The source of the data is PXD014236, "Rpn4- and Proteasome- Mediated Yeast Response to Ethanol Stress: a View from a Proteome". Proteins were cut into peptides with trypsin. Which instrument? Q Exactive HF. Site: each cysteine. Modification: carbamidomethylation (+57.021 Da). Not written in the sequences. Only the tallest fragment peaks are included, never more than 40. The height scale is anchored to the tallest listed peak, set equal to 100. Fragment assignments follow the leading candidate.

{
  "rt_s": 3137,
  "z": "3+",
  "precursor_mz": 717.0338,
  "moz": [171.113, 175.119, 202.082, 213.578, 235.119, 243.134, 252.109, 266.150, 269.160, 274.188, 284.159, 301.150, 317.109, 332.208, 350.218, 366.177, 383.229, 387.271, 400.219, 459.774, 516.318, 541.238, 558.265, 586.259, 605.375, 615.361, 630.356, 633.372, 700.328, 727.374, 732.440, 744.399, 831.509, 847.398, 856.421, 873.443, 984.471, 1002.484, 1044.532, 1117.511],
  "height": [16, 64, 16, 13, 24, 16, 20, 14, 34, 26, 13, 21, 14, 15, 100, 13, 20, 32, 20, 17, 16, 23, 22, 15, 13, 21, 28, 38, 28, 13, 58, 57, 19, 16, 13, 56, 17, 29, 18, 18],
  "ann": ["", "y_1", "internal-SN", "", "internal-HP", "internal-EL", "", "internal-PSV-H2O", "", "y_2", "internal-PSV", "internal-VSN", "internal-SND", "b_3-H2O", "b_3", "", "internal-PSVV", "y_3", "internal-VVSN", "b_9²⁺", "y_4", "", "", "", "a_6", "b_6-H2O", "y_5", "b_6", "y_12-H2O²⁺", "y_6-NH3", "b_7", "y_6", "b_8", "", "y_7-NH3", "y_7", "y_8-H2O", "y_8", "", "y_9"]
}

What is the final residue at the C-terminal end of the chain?
The residue is arginine (R).

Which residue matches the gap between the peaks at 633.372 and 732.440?
The spacing comes out at 99.068. That corresponds to valine (V), residue mass 99.068.

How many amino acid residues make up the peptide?
The peptide has 19 residues.

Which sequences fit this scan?
IVHPSVVVSNDEENNELVR (99%)

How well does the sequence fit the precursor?
The calculated m/z is 717.0343, so the error is -0.7 ppm.

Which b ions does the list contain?
b3, b6, b7, b8 and b9.

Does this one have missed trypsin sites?
No site was missed.

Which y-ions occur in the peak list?
y1, y2, y3, y4, y5, y6, y7, y8 and y9.